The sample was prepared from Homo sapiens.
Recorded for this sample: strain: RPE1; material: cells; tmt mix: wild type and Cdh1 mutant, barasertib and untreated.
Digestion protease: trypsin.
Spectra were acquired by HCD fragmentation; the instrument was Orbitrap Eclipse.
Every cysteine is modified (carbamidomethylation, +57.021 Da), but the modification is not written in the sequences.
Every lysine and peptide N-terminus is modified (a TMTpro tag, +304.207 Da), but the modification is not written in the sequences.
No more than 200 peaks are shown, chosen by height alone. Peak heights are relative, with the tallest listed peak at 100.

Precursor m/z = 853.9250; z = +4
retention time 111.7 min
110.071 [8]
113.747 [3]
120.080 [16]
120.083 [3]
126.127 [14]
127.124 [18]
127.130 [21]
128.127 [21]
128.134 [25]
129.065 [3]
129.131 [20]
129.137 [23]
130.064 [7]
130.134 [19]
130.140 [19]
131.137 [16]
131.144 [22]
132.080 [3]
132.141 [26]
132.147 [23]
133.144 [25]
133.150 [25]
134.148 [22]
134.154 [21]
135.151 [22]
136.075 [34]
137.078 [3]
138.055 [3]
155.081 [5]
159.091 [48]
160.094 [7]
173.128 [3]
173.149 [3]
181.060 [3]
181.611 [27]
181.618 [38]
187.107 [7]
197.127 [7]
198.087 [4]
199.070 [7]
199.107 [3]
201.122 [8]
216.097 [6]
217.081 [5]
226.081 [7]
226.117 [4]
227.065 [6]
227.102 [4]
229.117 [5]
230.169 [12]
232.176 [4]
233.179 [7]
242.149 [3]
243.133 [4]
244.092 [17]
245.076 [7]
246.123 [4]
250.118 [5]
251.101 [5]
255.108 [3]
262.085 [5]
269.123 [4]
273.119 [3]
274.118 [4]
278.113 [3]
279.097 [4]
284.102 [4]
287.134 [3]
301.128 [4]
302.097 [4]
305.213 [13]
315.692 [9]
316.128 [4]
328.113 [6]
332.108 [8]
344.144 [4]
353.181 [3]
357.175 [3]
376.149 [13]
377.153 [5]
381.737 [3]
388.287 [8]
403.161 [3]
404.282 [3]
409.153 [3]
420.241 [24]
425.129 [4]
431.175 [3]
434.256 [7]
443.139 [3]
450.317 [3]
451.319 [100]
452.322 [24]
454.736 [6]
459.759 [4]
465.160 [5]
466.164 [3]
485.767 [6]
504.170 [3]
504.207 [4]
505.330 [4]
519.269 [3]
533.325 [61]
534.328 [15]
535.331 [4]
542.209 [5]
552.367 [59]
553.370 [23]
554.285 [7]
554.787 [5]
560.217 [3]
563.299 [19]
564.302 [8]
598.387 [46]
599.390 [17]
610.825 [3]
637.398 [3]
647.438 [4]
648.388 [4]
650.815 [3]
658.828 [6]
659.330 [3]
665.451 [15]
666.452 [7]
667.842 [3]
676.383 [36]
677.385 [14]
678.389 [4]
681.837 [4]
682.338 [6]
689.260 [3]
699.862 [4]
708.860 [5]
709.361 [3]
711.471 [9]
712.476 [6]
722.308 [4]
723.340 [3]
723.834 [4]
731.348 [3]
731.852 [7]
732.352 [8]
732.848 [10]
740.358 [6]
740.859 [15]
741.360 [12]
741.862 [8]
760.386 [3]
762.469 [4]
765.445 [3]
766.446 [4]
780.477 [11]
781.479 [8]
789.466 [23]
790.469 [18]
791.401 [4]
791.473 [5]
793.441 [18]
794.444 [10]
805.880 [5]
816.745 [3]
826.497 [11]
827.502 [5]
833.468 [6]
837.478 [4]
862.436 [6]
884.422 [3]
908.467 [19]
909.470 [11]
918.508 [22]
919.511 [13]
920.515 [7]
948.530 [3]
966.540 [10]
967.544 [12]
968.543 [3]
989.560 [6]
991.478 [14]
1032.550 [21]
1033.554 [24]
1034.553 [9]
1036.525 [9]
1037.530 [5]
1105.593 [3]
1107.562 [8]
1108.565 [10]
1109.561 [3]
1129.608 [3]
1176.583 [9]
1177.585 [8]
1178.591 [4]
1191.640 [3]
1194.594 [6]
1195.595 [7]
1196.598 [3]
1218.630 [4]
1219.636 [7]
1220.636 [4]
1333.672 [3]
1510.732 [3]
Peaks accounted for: y1 = 451.319 | y2 = 552.367 | y3 = 665.451 | y4 = 780.477 | y6 = 966.540 | y7 = 1129.608 | b1 = 434.256 | b2 = 563.299 | b3 = 676.383 | b4 = 789.466 | b5 = 918.508 | b6 = 1032.550 | b7 = 1218.630 | y3-H2O = 647.438 | y4-H2O = 762.469 | y4-H2O²⁺ = 381.737 | y6-H2O = 948.530 | y10-NH3²⁺ = 699.862 | a3 = 648.388 | internal-GSQ-H2O = 255.108 | internal-SQA-H2O = 269.123 | internal-GSQ = 273.119 | internal-SQA = 287.134 | internal-GED = 302.097 | internal-LEN = 357.175 | internal-NM[Oxidation]F = 409.153 | internal-YGED = 465.160 | immonium F = 120.080 | immonium Y = 136.075 | immonium W = 159.091 | cleaved tag = 305.213 | tag reporter = 126.127 | tag reporter = 127.124 | tag reporter = 127.130 | tag reporter = 128.127 | tag reporter = 128.134 | tag reporter = 129.131 | tag reporter = 129.137 | tag reporter = 130.134 | tag reporter = 130.140 | tag reporter = 131.137 | tag reporter = 131.144 | tag reporter = 132.141 | tag reporter = 132.147 | tag reporter = 133.144 | tag reporter = 133.150 | tag reporter = 134.148 | tag reporter = 134.154 | tag reporter = 135.151 | immonium Y isotope = 137.078 | immonium W isotope = 160.094 | y1 isotope = 452.322 | internal-YGED isotope = 466.164 | y2 isotope = 553.370 | b2 isotope = 564.302 | y3 isotope = 666.452 | b3 isotope = 677.385 | b3 2nd isotope = 678.389 | y4 isotope = 781.479 | b4 isotope = 790.469 | b4 2nd isotope = 791.473 | b5 isotope = 919.511 | b5 2nd isotope = 920.515 | y6 isotope = 967.544 | y6 2nd isotope = 968.543 | b6 isotope = 1033.554 | b6 2nd isotope = 1034.553
Hits:
#1 EEILENWNM[Oxidation]FVGSQATNYGEDLTK - 0.99
Elemental formula: C138[13C]14H232N32[15N]4O50S
Calculated monoisotopic mass: 3411.6790 Da
Error: -2.4 ppm
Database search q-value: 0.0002
Protein's organism: Homo sapiens
Precursor neutral mass: 3411.671 Da